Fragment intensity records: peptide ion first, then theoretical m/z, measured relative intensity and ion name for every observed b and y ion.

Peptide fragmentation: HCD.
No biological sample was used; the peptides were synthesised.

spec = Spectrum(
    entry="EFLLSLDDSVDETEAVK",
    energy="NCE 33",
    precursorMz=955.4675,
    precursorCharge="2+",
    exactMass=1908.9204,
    peaks=[
    (147.113,7,"y_1"),
    (246.181,6,"y_2"),
    (277.118,100,"b_2"),
    (317.218,10,"y_3"),
    (390.202,31,"b_3"),
    (446.261,9,"y_4"),
    (503.286,2,"b_4"),
    (547.309,18,"y_5"),
    (590.318,1,"b_5"),
    (676.351,14,"y_6"),
    (791.378,20,"y_7"),
    (890.447,7,"y_8"),
    (977.479,16,"y_9"),
    (1092.505,16,"y_10"),
    (1207.532,30,"y_11"),
    (1320.617,18,"y_12"),
    (1407.649,39,"y_13"),
    (1520.733,11,"y_14"),
    (1633.817,2,"y_15")
]
)

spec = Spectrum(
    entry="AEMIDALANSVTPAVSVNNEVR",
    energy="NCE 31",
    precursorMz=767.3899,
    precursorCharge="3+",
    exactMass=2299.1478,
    peaks=[
    (175.119,32,"y_1"),
    (201.087,45,"b_2"),
    (202.119,2,"y_3 2+"),
    (274.187,11,"y_2"),
    (316.162,5,"y_5 2+"),
    (332.127,31,"b_3"),
    (365.696,1,"y_6 2+"),
    (403.230,3,"y_3"),
    (409.212,1,"y_7 2+"),
    (445.212,6,"b_4"),
    (458.746,3,"y_8 2+"),
    (494.265,7,"y_9 2+"),
    (517.273,4,"y_4"),
    (542.791,35,"y_10 2+"),
    (560.238,5,"b_5"),
    (593.315,14,"y_11 2+"),
    (631.276,20,"b_6"),
    (631.316,34,"y_5"),
    (686.365,2,"y_13 2+"),
    (730.384,20,"y_6"),
    (743.386,2,"y_14 2+"),
    (744.360,18,"b_7"),
    (815.397,9,"b_8"),
    (817.416,70,"y_7"),
    (916.485,27,"y_8"),
    (929.440,4,"b_9"),
    (987.522,18,"y_9"),
    (1016.472,6,"b_10"),
    (1050.541,5,"y_20 2+"),
    (1084.575,100,"y_10"),
    (1115.540,2,"b_11"),
    (1185.622,31,"y_11"),
    (1284.691,2,"y_12"),
    (1371.723,1,"y_13"),
    (1485.766,1,"y_14")
]
)

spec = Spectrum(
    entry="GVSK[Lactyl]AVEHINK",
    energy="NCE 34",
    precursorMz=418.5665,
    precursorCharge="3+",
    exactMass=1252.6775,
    peaks=[
    (147.113,63,"y_1"),
    (157.097,43,"b_2"),
    (244.129,15,"b_3"),
    (256.153,5,"y_4 2+"),
    (261.156,56,"y_2"),
    (320.674,2,"y_5 2+"),
    (370.208,5,"y_6 2+"),
    (374.240,30,"y_3"),
    (405.727,9,"y_7 2+"),
    (497.272,3,"b_9 2+"),
    (505.785,12,"y_8 2+"),
    (511.299,48,"y_4"),
    (549.301,7,"y_9 2+"),
    (640.341,42,"y_5"),
    (739.410,40,"y_6"),
    (810.447,100,"y_7"),
    (1010.563,2,"y_8")
]
)

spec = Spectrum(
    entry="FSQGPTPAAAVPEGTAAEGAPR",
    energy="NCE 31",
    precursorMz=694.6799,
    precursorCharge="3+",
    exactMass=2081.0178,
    peaks=[
    (136.589,1,"y_2 2+"),
    (175.119,45,"y_1"),
    (235.108,4,"b_2"),
    (272.172,13,"y_2"),
    (363.166,7,"b_3"),
    (400.230,25,"y_4"),
    (415.212,4,"y_9 2+"),
    (420.188,4,"b_4"),
    (479.733,2,"y_10 2+"),
    (517.241,2,"b_5"),
    (528.259,48,"y_11 2+"),
    (529.273,24,"y_5"),
    (577.794,1,"y_12 2+"),
    (600.310,30,"y_6"),
    (618.288,9,"b_6"),
    (671.347,34,"y_7"),
    (715.341,1,"b_7"),
    (772.395,11,"y_8"),
    (786.378,6,"b_8"),
    (829.416,45,"y_9"),
    (857.415,15,"b_9"),
    (860.437,2,"y_19 2+"),
    (928.452,27,"b_10"),
    (958.459,16,"y_10"),
    (1027.521,15,"b_11"),
    (1055.512,100,"y_11"),
    (1154.580,1,"y_12"),
    (1225.617,1,"y_13"),
    (1482.722,1,"b_16")
]
)

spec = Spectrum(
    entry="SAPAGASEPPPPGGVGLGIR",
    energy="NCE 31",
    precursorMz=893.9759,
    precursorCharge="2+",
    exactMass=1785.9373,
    peaks=[
    (175.119,27,"y_1"),
    (256.129,9,"b_3"),
    (288.203,5,"y_2"),
    (327.166,9,"b_4"),
    (345.224,2,"y_3"),
    (384.188,10,"b_5"),
    (455.225,9,"b_6"),
    (458.309,1,"y_4"),
    (461.777,15,"y_10 2+"),
    (510.303,10,"y_11 2+"),
    (515.330,1,"y_5"),
    (542.257,2,"b_7"),
    (558.830,39,"y_12 2+"),
    (614.398,1,"y_6"),
    (671.299,8,"b_8"),
    (671.420,1,"y_7"),
    (728.441,1,"y_8"),
    (730.896,1,"y_16 2+"),
    (768.352,1,"b_9"),
    (814.941,9,"y_18 2+"),
    (825.494,1,"y_9"),
    (865.405,4,"b_10"),
    (922.547,16,"y_10"),
    (962.458,15,"b_11"),
    (1019.600,25,"y_11"),
    (1116.532,2,"b_13"),
    (1116.652,100,"y_12"),
    (1245.695,6,"y_13"),
    (1332.727,20,"y_14"),
    (1403.764,1,"y_15"),
    (1460.786,2,"y_16"),
    (1531.823,4,"y_17")
]
)

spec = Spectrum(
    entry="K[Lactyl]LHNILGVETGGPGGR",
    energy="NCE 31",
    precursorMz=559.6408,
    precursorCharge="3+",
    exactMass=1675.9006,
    peaks=[
    (175.119,58,"y_1"),
    (193.611,24,"y_4 2+"),
    (222.122,12,"y_5 2+"),
    (232.140,6,"y_2"),
    (250.632,10,"y_6 2+"),
    (289.162,17,"y_3"),
    (301.156,23,"y_7 2+"),
    (314.207,56,"b_2"),
    (339.700,17,"b_5 2+"),
    (386.215,65,"y_4"),
    (396.242,5,"b_6 2+"),
    (424.753,15,"b_7 2+"),
    (443.236,36,"y_5"),
    (451.266,24,"b_3"),
    (500.258,100,"y_6"),
    (500.265,100,"y_11 2+"),
    (538.809,1,"b_9 2+"),
    (565.309,21,"b_4"),
    (589.332,12,"b_10 2+"),
    (601.305,66,"y_7"),
    (646.354,10,"b_12 2+"),
    (678.393,52,"b_5"),
    (682.357,1,"y_14 2+"),
    (730.348,43,"y_8"),
    (791.477,22,"b_6"),
    (829.416,7,"y_9"),
    (848.499,80,"b_7"),
    (886.438,26,"y_10"),
    (947.567,24,"b_8"),
    (999.522,3,"y_11"),
    (1076.610,9,"b_9")
]
)

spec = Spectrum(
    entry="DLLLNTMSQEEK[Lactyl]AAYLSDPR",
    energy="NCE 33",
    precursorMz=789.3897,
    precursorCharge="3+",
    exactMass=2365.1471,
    peaks=[
    (175.119,16,"y_1"),
    (229.118,7,"b_2"),
    (272.172,24,"y_2"),
    (342.202,5,"b_3"),
    (387.199,1,"y_3"),
    (455.286,1,"b_4"),
    (474.231,1,"y_4"),
    (587.315,2,"y_5"),
    (670.377,1,"b_6"),
    (750.378,3,"y_6"),
    (783.376,7,"y_13 2+"),
    (821.415,4,"y_7"),
    (888.450,100,"b_8"),
    (892.452,3,"y_8"),
    (1092.568,1,"y_9"),
    (1145.551,1,"b_10"),
    (1274.593,2,"b_11")
]
)

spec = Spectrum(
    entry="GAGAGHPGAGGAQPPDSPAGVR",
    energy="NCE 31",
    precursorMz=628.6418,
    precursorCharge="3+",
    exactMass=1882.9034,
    peaks=[
    (129.066,15,"b_2"),
    (175.119,20,"y_1"),
    (186.087,8,"b_3"),
    (250.153,3,"y_5 2+"),
    (257.124,2,"b_4"),
    (274.187,10,"y_2"),
    (303.143,1,"b_8 2+"),
    (367.172,2,"b_10 2+"),
    (395.683,1,"b_11 2+"),
    (399.709,14,"y_8 2+"),
    (402.246,1,"y_4"),
    (431.202,10,"b_12 2+"),
    (448.235,100,"y_9 2+"),
    (451.205,23,"b_6"),
    (495.231,4,"b_13 2+"),
    (499.299,10,"y_5"),
    (543.757,3,"b_14 2+"),
    (548.258,5,"b_7"),
    (586.331,27,"y_6"),
    (592.284,2,"b_15 2+"),
    (604.805,1,"y_13 2+"),
    (605.279,8,"b_8"),
    (649.797,1,"b_16 2+"),
    (676.316,5,"b_9"),
    (701.358,10,"y_7"),
    (717.360,3,"y_16 2+"),
    (733.338,8,"b_10"),
    (790.359,8,"b_11"),
    (798.410,52,"y_8"),
    (814.400,2,"y_18 2+"),
    (855.403,1,"b_21 2+"),
    (861.396,26,"b_12"),
    (878.430,13,"y_20 2+"),
    (895.463,52,"y_9"),
    (989.455,39,"b_13"),
    (1094.559,1,"y_11")
]
)

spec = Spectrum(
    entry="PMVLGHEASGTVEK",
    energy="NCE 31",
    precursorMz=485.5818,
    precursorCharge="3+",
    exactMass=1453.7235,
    peaks=[
    (147.113,100,"y_1"),
    (229.101,68,"b_2"),
    (267.150,2,"y_5 2+"),
    (276.155,36,"y_2"),
    (318.170,18,"b_6 2+"),
    (328.169,4,"b_3"),
    (346.185,5,"y_7 2+"),
    (382.692,16,"b_7 2+"),
    (410.706,1,"y_8 2+"),
    (441.253,5,"b_4"),
    (461.726,3,"b_9 2+"),
    (479.235,27,"y_9 2+"),
    (490.237,7,"b_10 2+"),
    (498.274,8,"b_5"),
    (507.746,20,"y_10 2+"),
    (533.293,12,"y_5"),
    (564.288,29,"y_11 2+"),
    (613.822,30,"y_12 2+"),
    (620.325,18,"y_6"),
    (679.343,47,"y_13 2+"),
    (691.362,28,"y_7"),
    (820.405,17,"y_8"),
    (922.445,2,"b_9"),
    (957.464,3,"y_9"),
    (979.467,1,"b_10"),
    (1014.485,13,"y_10"),
    (1080.514,6,"b_11"),
    (1127.569,5,"y_11"),
    (1179.583,1,"b_12")
]
)

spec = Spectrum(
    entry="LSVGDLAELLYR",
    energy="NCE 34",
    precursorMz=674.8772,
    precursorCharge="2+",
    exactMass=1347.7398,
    peaks=[
    (175.119,43,"y_1"),
    (201.123,8,"b_2"),
    (338.182,3,"y_2"),
    (525.285,59,"y_9 2+"),
    (564.350,3,"y_4"),
    (693.393,3,"y_5"),
    (764.430,7,"y_6"),
    (785.404,29,"b_8"),
    (877.514,7,"y_7"),
    (898.488,100,"b_9"),
    (992.541,7,"y_8"),
    (1011.572,38,"b_10"),
    (1049.563,26,"y_9"),
    (1148.631,4,"y_10"),
    (1235.663,4,"y_11")
]
)

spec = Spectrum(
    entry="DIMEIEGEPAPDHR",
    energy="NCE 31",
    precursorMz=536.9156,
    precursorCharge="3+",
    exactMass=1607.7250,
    peaks=[
    (156.593,1,"y_2 2+"),
    (175.119,31,"y_1"),
    (229.118,53,"b_2"),
    (262.632,17,"y_4 2+"),
    (298.151,6,"y_5 2+"),
    (312.178,84,"y_2"),
    (346.677,25,"y_6 2+"),
    (360.159,8,"b_3"),
    (427.205,3,"y_3"),
    (439.709,2,"y_8 2+"),
    (489.201,6,"b_4"),
    (504.231,12,"y_9 2+"),
    (524.258,44,"y_4"),
    (560.773,12,"y_10 2+"),
    (595.295,11,"y_5"),
    (625.294,5,"y_11 2+"),
    (690.814,11,"y_12 2+"),
    (692.347,100,"y_6"),
    (731.328,2,"b_6"),
    (747.356,1,"y_13 2+"),
    (788.349,1,"b_7"),
    (821.390,7,"y_7"),
    (878.411,23,"y_8"),
    (917.392,2,"b_8"),
    (1007.454,11,"y_9"),
    (1085.482,1,"b_10"),
    (1120.538,2,"y_10"),
    (1249.581,1,"y_11")
]
)

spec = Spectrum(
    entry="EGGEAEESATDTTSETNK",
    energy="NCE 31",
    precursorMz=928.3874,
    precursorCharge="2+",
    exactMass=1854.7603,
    peaks=[
    (147.113,10,"y_1"),
    (187.071,62,"b_2"),
    (244.093,49,"b_3"),
    (261.156,18,"y_2"),
    (362.203,30,"y_3"),
    (373.135,28,"b_4"),
    (444.173,27,"b_5"),
    (491.246,13,"y_4"),
    (498.728,2,"y_9 2+"),
    (573.215,15,"b_6"),
    (578.278,59,"y_5"),
    (679.326,31,"y_6"),
    (702.258,3,"b_7"),
    (780.373,35,"y_7"),
    (895.400,41,"y_8"),
    (961.375,10,"b_10"),
    (996.448,55,"y_9"),
    (1067.485,38,"y_10"),
    (1154.517,100,"y_11"),
    (1283.560,52,"y_12"),
    (1412.602,55,"y_13"),
    (1483.639,13,"y_14"),
    (1494.571,3,"b_15")
]
)

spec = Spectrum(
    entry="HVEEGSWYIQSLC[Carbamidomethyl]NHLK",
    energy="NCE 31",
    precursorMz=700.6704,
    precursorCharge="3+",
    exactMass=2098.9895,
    peaks=[
    (147.113,100,"y_1"),
    (237.135,29,"b_2"),
    (260.197,37,"y_2"),
    (336.168,5,"y_5 2+"),
    (366.177,8,"b_3"),
    (392.710,4,"y_6 2+"),
    (397.256,14,"y_3"),
    (436.226,10,"y_7 2+"),
    (494.712,14,"b_8 2+"),
    (495.220,10,"b_4"),
    (511.299,9,"y_4"),
    (552.241,28,"b_5"),
    (639.273,19,"b_6"),
    (671.329,45,"y_5"),
    (774.885,5,"y_12 2+"),
    (784.413,23,"y_6"),
    (803.396,3,"y_13 2+"),
    (825.353,82,"b_7"),
    (867.917,2,"y_14 2+"),
    (871.445,73,"y_7"),
    (920.907,6,"b_15 2+"),
    (977.449,1,"b_16 2+"),
    (988.416,75,"b_8"),
    (999.504,55,"y_8"),
    (1101.500,12,"b_9"),
    (1112.588,13,"y_9"),
    (1229.559,5,"b_10"),
    (1275.651,1,"y_10"),
    (1548.763,1,"y_12")
]
)

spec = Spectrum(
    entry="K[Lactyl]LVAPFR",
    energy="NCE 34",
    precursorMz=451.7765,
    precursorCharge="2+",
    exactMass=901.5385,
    peaks=[
    (175.119,16,"y_1"),
    (314.207,13,"b_2"),
    (322.187,1,"y_2"),
    (413.276,9,"b_3"),
    (419.240,19,"y_3"),
    (484.313,1,"b_4"),
    (490.277,34,"y_4"),
    (589.346,100,"y_5"),
    (702.430,34,"y_6")
]
)